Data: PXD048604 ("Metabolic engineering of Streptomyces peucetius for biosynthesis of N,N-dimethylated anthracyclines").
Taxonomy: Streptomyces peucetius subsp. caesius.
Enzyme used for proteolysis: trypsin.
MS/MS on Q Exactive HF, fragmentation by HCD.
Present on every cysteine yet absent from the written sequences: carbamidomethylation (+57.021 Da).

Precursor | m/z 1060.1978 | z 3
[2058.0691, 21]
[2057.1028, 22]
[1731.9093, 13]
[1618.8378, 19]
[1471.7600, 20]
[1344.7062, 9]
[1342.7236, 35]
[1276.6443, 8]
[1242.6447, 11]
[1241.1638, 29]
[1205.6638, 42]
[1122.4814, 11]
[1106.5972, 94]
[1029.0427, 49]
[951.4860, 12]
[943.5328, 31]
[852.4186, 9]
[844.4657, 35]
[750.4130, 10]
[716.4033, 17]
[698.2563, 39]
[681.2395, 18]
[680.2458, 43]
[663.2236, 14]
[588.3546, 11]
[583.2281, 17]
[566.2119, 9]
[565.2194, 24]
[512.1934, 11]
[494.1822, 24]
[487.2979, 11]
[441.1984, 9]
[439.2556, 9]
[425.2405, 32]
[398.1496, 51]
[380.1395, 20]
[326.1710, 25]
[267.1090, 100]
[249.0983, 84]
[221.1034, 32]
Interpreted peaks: 487.2979: y4, 588.3546: y5 +T, 716.4033: y6 +Q, 844.4657: y7 +Q, 943.5328: y8 +V, 1106.5972: y9 +Y, 1205.6638: y10 +V, 1342.7236: y11 +H, 1471.7600: y12 +E, 1618.8378: y13 +F, 1731.9093: y14 +L, 2057.1028: y17 +PLD, 1029.0427: y17^2, 1241.1638: y21^2, 267.1090: b2 +EH, 398.1496: b3 +M, 512.1934: b4 +N, 583.2281: b5 +A, 698.2563: b6 +D, 1122.4814: b10, 249.0983: b2-H2O, 380.1395: b3-H2O, 494.1822: b4-H2O, 565.2194: b5-H2O, 680.2458: b6-H2O, 326.1710: int. LDP, 425.2405: int. DPVL, 439.2556: int. LDPL, 441.1984: int. DPLD
Suggested sequence: EHMNADPVLDPLDLFEHVYVQQTAQLR - high
Calculated monoisotopic mass: 3177.5553 Da | Precursor mass error: +5.1 ppm | Precursor neutral mass: 3177.572 Da